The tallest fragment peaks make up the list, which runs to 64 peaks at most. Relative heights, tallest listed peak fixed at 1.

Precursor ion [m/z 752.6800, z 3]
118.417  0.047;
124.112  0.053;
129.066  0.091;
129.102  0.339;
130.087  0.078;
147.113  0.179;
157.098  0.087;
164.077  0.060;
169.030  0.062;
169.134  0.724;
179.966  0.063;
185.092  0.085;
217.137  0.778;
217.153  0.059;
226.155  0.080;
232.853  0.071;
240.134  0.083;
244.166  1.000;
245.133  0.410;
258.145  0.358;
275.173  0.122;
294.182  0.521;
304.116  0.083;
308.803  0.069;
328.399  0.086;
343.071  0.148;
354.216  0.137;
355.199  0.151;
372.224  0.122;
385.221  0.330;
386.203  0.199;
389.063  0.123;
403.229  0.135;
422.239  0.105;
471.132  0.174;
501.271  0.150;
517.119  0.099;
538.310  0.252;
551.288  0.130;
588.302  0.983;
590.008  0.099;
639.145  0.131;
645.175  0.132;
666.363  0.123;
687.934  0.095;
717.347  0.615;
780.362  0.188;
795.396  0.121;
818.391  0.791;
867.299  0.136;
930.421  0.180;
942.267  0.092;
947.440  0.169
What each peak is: 147.113: y1 +K; 244.166: y2 +P; 372.224: y3 +Q; 501.271: y4 +E; 588.302: y5 +S; 717.347: y6 +E; 818.391: y7 +T; 947.440: y8 +E; 245.133: b2 +IM; 538.310: b5 +PPV; 666.363: b6 +Q; 795.396: b7 +E; 129.102: y1-H2O; 130.087: y1-NH3; 226.155: y2-H2O; 354.216: y3-H2O; 355.199: y3-NH3; 930.421: y8-NH3; 217.137: a2; 294.182: PPV internal; 422.239: PPVQ internal; 551.288: PPVQE internal
Rank 1: IMPPVQENDNGNETESEQPK - 90%
Modified residues: none
Source protein: Adenomatous polyposis coli protein (APC, P25054)
Residues: 1524-1543
Taxon: Homo sapiens
Observed mass: 2255.018 Da
Order not shown by the fragments: I1-M2, P3-V5, N8-N12

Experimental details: The specimen is from Homo sapiens. The digest was prepared with trypsin. Fragmentation mode: HCD.